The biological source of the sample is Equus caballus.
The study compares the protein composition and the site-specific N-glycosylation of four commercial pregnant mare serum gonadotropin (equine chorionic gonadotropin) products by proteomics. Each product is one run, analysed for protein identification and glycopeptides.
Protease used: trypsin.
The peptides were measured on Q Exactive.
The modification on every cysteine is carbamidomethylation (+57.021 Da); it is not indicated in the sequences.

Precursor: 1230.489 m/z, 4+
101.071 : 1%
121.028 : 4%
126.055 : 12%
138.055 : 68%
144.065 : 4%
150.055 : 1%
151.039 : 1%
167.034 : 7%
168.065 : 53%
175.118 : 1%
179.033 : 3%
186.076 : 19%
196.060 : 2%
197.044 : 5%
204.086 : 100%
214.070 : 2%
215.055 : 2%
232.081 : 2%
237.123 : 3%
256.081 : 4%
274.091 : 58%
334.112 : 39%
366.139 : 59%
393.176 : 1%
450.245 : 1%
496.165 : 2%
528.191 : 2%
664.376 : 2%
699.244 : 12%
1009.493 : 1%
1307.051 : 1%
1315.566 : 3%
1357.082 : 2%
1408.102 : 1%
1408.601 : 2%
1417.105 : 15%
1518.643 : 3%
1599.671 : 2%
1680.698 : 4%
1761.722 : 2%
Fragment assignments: 175.118: y_1 +R | 450.245: y_3 +QF | 664.376: y_5 +TI | 1009.493: y_8 +TED | 393.176: b_3 +TYQ | 237.123: a_2 | 138.055: HexNAc fragment | 144.065: HexNAc fragment | 168.065: HexNAc-2H2O | 186.076: HexNAc-H2O | 204.086: HexNAc | 274.091: NeuAc-H2O | 366.139: HexHexNAc | 528.191: Hex2HexNAc | 1315.566: Y0^2 | 1417.105: Y1^2 | 1518.643: Y2^2 | 1599.671: Y3^2 | 1680.698: Y4^2 | 1761.722: Y5^2 | 101.071: Q immonium
Ranked matches:
1) TYQASYFYCDANHTEDTIQFR with an N-glycan of about 2288 Da, composition not settled, taking the precursor as the M+1 isotope peak	90%